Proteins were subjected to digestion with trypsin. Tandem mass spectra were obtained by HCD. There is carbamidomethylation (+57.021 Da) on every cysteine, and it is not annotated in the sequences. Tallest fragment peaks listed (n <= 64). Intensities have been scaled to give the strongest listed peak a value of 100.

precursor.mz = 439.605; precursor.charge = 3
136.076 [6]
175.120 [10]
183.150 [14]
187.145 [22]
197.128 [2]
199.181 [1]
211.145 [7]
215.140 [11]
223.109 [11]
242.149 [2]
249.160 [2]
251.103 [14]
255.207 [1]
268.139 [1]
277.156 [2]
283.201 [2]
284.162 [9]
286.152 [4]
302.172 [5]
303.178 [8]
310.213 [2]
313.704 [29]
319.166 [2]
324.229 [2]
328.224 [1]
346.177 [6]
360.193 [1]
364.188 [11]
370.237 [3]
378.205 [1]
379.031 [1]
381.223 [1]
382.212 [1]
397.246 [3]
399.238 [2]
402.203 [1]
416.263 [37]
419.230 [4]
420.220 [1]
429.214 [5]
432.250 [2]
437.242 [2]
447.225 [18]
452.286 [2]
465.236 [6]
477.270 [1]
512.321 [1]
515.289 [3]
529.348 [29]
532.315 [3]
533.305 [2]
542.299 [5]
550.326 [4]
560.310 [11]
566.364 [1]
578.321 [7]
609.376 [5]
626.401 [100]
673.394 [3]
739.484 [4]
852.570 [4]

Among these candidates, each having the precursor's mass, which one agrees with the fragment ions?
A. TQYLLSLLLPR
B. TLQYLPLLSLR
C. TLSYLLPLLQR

C, i.e. TLSYLLPLLQR. The b and y ions that match come to 1 for A, 2 for B and 12 for C.

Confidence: 99%
Peaks accounted for: 175.120 y1 +R; 303.178 y2 +Q; 416.263 y3 +L; 529.348 y4 +L; 626.401 y5 +P; 313.704 y5(2+); 739.484 y6 +L; 852.570 y7 +L; 215.140 b2 +TL; 302.172 b3 +S; 465.236 b4 +Y; 578.321 b5 +L; 286.152 y2-NH3; 399.238 y3-NH3; 512.321 y4-NH3; 609.376 y5-NH3; 197.128 b2-H2O; 284.162 b3-H2O; 447.225 b4-H2O; 560.310 b5-H2O; 673.394 b6-H2O; 187.145 a2; 437.242 a4; 550.326 a5; 183.150 int. LP-CO; 211.145 int. LP; 223.109 int. SY-CO; 242.149 int. LQ; 249.160 int. YL-CO; 251.103 int. SY; 277.156 int. YL; 324.229 int. LLP; 346.177 int. LSY-H2O; 364.188 int. LSY; 452.286 int. PLLQ; 477.270 int. LSYL; 136.076 Imm-Y